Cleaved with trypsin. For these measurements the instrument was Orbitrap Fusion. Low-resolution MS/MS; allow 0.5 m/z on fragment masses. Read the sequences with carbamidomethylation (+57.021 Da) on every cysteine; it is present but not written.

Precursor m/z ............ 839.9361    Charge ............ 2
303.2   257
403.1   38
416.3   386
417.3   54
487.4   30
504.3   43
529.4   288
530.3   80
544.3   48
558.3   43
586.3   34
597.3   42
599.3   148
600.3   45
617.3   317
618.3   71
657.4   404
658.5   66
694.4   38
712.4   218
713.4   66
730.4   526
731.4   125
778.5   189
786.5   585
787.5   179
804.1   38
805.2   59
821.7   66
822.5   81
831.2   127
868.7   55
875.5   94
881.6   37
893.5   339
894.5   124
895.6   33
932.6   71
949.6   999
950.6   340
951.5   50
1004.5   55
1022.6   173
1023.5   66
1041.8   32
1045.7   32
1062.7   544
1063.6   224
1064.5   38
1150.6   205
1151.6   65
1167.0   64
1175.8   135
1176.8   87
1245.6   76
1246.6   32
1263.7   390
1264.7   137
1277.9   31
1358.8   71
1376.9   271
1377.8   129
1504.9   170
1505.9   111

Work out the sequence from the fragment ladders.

A neutral mass of 1677.858 Da follows from the precursor at m/z 839.9361 with charge 2+.

y ladder, read from the C-terminal end, beginning with water plus a proton (19.018):
y2 303.2: +284.2 = a gap, perhaps F + H, or H + M(+15.99), or K/Q + R
y3 416.3: +113.1 = L/I
y4 529.4: +113.1 = L/I
y5 657.4: +128.0 = K/Q
y6 786.5: +129.1 = E
y7 949.6: +163.1 = Y
y8 1062.7: +113.1 = L/I
y9 1175.8: +113.1 = L/I
MH+ exceeds the last y ion by 503.1, corresponding to an unassigned stretch

b ions: N-terminus first, starting mass one proton (1.007):
b(n) 403.1: +402.1 = an unassigned stretch
b(n) 504.3: +101.2 = T
b(n) 617.3: +113.0 = L/I
b(n) 730.4: +113.1 = L/I
b(n) 893.5: +163.1 = Y
b(n) 1022.6: +129.1 = E
b(n) 1150.6: +128.0 = K/Q
b(n) 1263.7: +113.1 = L/I
b(n) 1376.9: +113.2 = L/I
b(n) 1504.9: +128.0 = K/Q
Step from the final b ion to the whole peptide (MH+ - H2O): 156.0 = R

Sequence with mass gaps: (402.1 Da)TLLYE(K/Q)LL(K/Q)R. Leu and Ile weigh the same, so both are written L.

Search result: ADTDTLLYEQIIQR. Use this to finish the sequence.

- ADTD: calculated 402.139, observed 402.1
The peptide's calculated mass is 1677.857 Da.

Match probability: 99%
Fragment annotation:
303.2  y2
403.1  b4
416.3  y3
417.3  y3 13C
504.3  b5
529.4  y4
530.3  y4 13C
599.3  b6-H2O
617.3  b6
618.3  b6 13C
657.4  y5
658.5  y5 13C
712.4  b7-H2O
730.4  b7
731.4  b7 13C
786.5  y6
787.5  y6 13C
831.2  parent-H2O^2
875.5  b8-H2O
893.5  b8
894.5  b8 13C
932.6  y7-NH3
949.6  y7
950.6  y7 13C
1004.5  b9-H2O
1022.6  b9
1023.5  b9 13C
1045.7  y8-NH3
1062.7  y8
1063.6  y8 13C
1150.6  b10
1151.6  b10 13C
1175.8  y9
1176.8  y9 13C
1245.6  b11-H2O
1263.7  b11
1264.7  b11 13C
1358.8  b12-H2O
1376.9  b12
1377.8  b12 13C
1504.9  b13
1505.9  b13 13C